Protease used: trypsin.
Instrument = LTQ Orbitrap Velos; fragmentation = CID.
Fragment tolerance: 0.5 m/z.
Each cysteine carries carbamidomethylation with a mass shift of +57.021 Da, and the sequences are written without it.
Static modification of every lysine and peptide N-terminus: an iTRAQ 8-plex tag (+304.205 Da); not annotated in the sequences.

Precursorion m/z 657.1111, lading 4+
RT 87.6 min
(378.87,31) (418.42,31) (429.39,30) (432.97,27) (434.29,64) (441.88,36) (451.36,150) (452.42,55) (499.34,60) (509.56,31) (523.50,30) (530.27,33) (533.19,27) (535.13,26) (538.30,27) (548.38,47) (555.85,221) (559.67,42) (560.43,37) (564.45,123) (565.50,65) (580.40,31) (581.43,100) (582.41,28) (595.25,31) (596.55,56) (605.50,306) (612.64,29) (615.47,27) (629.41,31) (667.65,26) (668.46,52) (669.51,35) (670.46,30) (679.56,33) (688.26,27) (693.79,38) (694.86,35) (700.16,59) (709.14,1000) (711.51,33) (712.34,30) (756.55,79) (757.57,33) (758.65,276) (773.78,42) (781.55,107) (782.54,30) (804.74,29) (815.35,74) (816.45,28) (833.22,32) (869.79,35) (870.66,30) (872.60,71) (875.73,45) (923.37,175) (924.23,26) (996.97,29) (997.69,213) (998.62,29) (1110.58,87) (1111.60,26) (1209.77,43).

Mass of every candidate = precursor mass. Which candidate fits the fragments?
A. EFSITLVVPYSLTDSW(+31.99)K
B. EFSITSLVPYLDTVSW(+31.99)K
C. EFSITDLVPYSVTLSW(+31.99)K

Choice C, EFSITDLVPYSVTLSW(+31.99)K. b and y ions matched in the spectrum: 10 for A, 10 for B and 18 for C.

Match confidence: highly likely
Ions assigned:
mz,ion
451.36,y1
452.42,y1 M+1
555.85,b7^2
581.43,b2
582.41,b2 M+1
605.50,b8^2
668.46,b3
709.14,y9^2
756.55,y3
757.57,y3 M+1
758.65,y10^2
781.55,b4
782.54,b4 M+1
872.60,y12^2
923.37,y13^2
997.69,b6
998.62,b6 M+1
1110.58,b7
1111.60,b7 M+1
1209.77,b8